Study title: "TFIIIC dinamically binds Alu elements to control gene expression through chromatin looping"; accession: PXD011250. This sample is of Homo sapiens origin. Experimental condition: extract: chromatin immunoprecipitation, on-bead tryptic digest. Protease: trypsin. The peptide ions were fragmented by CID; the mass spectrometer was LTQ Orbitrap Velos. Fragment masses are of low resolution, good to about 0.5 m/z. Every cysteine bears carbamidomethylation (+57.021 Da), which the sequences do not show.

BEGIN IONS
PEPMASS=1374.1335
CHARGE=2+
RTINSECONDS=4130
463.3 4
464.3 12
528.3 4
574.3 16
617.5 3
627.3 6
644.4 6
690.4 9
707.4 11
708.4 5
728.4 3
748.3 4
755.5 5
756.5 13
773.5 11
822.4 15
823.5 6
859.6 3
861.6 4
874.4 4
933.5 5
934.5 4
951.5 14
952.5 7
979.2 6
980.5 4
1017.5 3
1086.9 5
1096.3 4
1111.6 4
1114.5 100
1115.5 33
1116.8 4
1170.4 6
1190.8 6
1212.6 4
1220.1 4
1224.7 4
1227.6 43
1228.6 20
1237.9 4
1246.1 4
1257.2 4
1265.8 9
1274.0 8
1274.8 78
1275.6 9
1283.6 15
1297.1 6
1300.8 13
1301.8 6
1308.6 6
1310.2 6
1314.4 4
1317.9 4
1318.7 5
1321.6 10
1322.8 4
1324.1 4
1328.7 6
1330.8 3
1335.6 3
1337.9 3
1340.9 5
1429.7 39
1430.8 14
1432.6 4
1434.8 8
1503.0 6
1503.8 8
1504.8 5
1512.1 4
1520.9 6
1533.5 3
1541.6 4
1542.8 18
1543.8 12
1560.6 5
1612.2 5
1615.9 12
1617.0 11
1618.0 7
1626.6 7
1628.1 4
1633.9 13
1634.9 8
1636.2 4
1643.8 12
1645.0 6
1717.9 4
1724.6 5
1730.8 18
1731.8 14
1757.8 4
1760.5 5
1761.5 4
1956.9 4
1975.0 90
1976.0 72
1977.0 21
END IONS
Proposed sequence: QAPLAYEPFSTLAMIYEDQGDMEK
Chance of being right: 0.99
Molecular formula: C122H183N27O41S2
Monoisotopic mass: 2746.2506 Da
Error: +0.7 ppm
Share of listed intensity explained: 72%
Bonds covered: 13 of 23
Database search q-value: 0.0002
Source protein: General transcription factor 3C polypeptide 3 (GTF3C3, Q9Y5Q9)
Residues: 178-201
Taxon: Homo sapiens
Explained peaks:
463.3 b5-H2O
464.3 b5-NH3
627.3 b6-NH3
644.4 b6
690.4 y6-NH3
707.4 y6
708.4 y6 13C
755.5 b7-H2O
756.5 b7-NH3
773.5 b7
822.4 y7
823.5 y7 13C
951.5 y8
952.5 y8 13C
1017.5 b9
1114.5 y9
1115.5 y9 13C
1227.6 y10
1228.6 y10 13C
1265.8 y22-H2O^2+
1274.8 y22^2+
1300.8 b12-H2O
1310.2 y23^2+
1318.7 b12
1429.7 y12
1430.8 y12 13C
1503.0 b14-H2O
1503.8 b14-NH3
1504.8 b14-NH3 13C
1520.9 b14
1542.8 y13
1543.8 y13 13C
1615.9 b15-H2O
1617.0 b15-H2O 13C
1633.9 b15
1634.9 b15 13C
1643.8 y14
1730.8 y15
1731.8 y15 13C
1956.9 y17-H2O
1975.0 y17
1976.0 y17 13C